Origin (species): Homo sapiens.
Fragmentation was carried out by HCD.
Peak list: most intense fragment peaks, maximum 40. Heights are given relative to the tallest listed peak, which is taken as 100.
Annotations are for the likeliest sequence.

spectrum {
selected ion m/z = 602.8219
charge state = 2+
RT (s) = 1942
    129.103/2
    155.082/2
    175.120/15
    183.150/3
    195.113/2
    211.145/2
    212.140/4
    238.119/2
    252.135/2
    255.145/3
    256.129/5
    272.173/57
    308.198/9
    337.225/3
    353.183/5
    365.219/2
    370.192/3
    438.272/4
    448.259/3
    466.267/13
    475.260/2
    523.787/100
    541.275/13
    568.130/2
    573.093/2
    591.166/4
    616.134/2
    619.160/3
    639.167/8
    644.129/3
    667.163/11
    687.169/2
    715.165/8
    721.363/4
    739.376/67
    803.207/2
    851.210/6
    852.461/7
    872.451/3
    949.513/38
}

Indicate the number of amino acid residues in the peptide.
Residue count: 12.

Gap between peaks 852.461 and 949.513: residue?
The interval measures 97.052 and matches proline (P), residue mass 97.053.

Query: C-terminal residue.
Arginine (R)

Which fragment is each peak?
- y10^2, 523.787
- y7, 739.376
- y9, 949.513
- y1, 175.120
- y5, 541.275
- b5, 466.267
- internal PPL, 308.198
- y8, 852.461
- b3, 256.129
- b4, 353.183
- a5, 438.272
- y7-H2O, 721.363
- b5-H2O, 448.259
- y7^2, 370.192
- internal PL-CO, 183.150
- internal GP, 155.082
- y9^2, 475.260
- internal GPP, 252.135
- internal PL, 211.145
- b3-H2O, 238.119
- internal PP, 195.113
- internal GPPL, 365.219

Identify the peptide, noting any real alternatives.
TGPPLPTPGPDR
Probability correct: 95%
Could also be: nothing close

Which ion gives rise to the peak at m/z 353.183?
That peak, m/z 353.183, is b4: the first 4 residues (TGPP), charge 1+.

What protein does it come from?
Carbohydrate sulfotransferase 12 (CHST12, Q9NRB3), residues 45 to 56.